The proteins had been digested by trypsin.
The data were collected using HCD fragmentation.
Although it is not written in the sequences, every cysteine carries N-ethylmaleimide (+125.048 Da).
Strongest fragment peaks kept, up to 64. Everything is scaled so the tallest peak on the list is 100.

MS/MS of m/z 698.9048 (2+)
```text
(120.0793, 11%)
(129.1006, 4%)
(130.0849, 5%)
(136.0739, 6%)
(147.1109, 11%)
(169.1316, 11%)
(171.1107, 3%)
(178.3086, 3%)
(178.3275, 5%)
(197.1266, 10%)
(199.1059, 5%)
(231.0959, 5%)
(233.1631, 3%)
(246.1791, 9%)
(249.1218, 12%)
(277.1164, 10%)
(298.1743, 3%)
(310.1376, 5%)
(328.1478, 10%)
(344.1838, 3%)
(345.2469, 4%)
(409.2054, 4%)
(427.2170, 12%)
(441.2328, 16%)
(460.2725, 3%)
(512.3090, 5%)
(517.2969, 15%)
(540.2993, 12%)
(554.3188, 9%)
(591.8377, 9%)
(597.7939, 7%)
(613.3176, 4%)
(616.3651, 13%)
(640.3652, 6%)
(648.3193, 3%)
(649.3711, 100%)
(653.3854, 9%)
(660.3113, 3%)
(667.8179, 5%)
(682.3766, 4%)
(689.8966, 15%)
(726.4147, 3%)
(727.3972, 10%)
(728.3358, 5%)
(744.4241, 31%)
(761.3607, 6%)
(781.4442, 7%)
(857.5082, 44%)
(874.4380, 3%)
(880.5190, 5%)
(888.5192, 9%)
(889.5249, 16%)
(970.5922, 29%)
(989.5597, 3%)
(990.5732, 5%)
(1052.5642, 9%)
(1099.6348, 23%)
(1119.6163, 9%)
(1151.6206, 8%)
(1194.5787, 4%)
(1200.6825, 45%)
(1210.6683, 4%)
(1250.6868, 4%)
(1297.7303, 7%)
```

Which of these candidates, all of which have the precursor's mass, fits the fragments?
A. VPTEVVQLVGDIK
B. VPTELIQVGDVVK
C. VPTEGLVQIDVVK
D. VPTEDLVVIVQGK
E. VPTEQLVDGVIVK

Pick B, VPTELIQVGDVVK. b and y ions that find a matching peak: 10 for A, 23 for B, 15 for C, 10 for D and 12 for E.

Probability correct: 99%
What each peak is: 129.10 (y1-H2O), 130.08 (y1-NH3), 147.11 (y1), 169.13 (a2), 171.11 (int(PT-CO)), 197.13 (b2), 199.11 (int(PT)), 231.10 (int(TE)), 246.18 (y2), 298.17 (b3), 310.14 (int(PTE-H2O)), 328.15 (int(PTE)), 344.18 (int(TEL)), 345.25 (y3), 409.21 (b4-H2O), 427.22 (b4), 441.23 (int(PTEL)), 460.27 (y4), 512.31 (a5), 517.30 (y5), 540.30 (b5), 554.32 (int(PTELI)), 591.84 (y11-H2O^2), 616.37 (y6), 640.37 (y12-H2O^2), 649.37 (y12^2), 653.39 (b6), 682.38 (int(PTELIQ)), 689.90 (p-H2O^2), 726.41 (y7-H2O), 727.40 (y7-NH3), 744.42 (y7), 781.44 (b7), 857.51 (y8), 880.52 (b8), 970.59 (y9), 1052.56 (b10), 1099.63 (y10), 1151.62 (b11), 1200.68 (y11), 1250.69 (b12), 1297.73 (y12)